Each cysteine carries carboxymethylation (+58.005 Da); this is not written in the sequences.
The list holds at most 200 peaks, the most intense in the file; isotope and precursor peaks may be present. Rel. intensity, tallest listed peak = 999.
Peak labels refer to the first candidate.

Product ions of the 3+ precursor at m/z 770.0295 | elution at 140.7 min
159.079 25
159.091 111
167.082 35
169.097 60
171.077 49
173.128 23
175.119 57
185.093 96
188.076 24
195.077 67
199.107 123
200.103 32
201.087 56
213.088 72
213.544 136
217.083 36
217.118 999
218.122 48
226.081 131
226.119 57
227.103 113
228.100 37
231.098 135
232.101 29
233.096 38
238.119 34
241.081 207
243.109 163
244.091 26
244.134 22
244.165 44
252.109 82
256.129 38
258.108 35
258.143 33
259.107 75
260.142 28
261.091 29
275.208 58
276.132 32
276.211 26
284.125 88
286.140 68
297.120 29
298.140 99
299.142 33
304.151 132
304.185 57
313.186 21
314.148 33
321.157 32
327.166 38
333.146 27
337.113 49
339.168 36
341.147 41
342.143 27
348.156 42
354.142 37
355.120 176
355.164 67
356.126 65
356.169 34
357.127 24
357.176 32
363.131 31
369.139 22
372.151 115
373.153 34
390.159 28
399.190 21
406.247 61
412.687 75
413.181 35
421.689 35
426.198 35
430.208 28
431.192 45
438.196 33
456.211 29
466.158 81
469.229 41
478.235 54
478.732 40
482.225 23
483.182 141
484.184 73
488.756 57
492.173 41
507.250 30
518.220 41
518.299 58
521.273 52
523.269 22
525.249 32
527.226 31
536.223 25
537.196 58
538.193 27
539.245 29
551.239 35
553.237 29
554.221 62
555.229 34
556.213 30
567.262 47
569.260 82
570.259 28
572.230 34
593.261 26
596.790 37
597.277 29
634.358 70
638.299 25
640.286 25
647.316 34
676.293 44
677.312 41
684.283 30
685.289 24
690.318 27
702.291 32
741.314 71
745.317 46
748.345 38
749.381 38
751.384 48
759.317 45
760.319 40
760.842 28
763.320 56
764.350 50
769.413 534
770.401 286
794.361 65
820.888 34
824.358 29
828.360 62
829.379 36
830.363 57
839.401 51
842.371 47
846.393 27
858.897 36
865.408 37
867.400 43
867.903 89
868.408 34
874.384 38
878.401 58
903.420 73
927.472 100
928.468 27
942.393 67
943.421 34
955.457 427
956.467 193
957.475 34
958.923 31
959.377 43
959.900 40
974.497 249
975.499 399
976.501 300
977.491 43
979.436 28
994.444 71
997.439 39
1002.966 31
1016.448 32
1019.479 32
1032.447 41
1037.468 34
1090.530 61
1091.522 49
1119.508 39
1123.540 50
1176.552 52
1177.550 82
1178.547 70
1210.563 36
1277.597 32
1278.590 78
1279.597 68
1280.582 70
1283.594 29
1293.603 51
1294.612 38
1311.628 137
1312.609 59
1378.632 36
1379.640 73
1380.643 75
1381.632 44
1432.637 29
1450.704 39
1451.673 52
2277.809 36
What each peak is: 217.118 y2+ | 304.151 y3+ | 997.439 y10+ | 430.208 b4+ | 567.262 b5+ | 741.314 b7+ | 842.371 b8+ | 421.689 b8++ | 955.457 b9+ | 478.235 b9++ | 1123.540 b11+ | 1210.563 b12+ | 1311.628 b13+ | 748.345 b15++ | 1002.966 b20++ | 199.107 y2-H2O+ | 286.140 y3-H2O+ | 979.436 y10-H2O+ | 413.181 b4-NH3+ | 824.358 b8-H2O+ | 412.687 b8-H2O++ | 469.229 b9-H2O++ | 596.790 b12-H2O++ | 597.277 b12-NH3++ | 1293.603 b13-H2O+ | 647.316 b13-H2O++ | 820.888 b16-H2O++ | 943.421 b19-H2O++ | 994.444 b20-NH3++ | 1037.468 b21-H2O++ | 764.350 p-NH3+++ | 238.119 int(PAS-H2O) | 256.129 int(PAS) | 348.156 int(PSY) | 354.142 int(EHS) | 357.176 int(PAST) | 218.122 y2+ isotope | 478.732 b9++ isotope | 956.467 b9+ isotope | 957.475 b9+ 2nd isotope | 1294.612 b13-H2O+ isotope
Sequence: SRGEHSSTLPASTPSYTSGTSPT, 0.90
Chemical formula: C95H150N28O39 | Theoretical neutral mass: 2307.0615 Da | Precursor mass error: +2.2 ppm | Intensity explained: 27% | Measured neutral mass: 2307.067 Da | Cleavage: one end was not made by the enzyme

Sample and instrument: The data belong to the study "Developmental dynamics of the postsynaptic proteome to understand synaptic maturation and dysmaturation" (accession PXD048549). Species listed for the study: Callithrix jacchus and Mus musculus. Postsynaptic density purified by differential and sucrose gradient centrifugation; reduction, carboxymethylation, desalting, trypsin digestion; nano-LC C18 250 min gradient on Q Exactive HF-X, positive mode, top-10 data-dependent acquisition, label-free quantification. Proteolysis was carried out with trypsin. Fragment spectra were generated by HCD and measured on Q Exactive HF-X.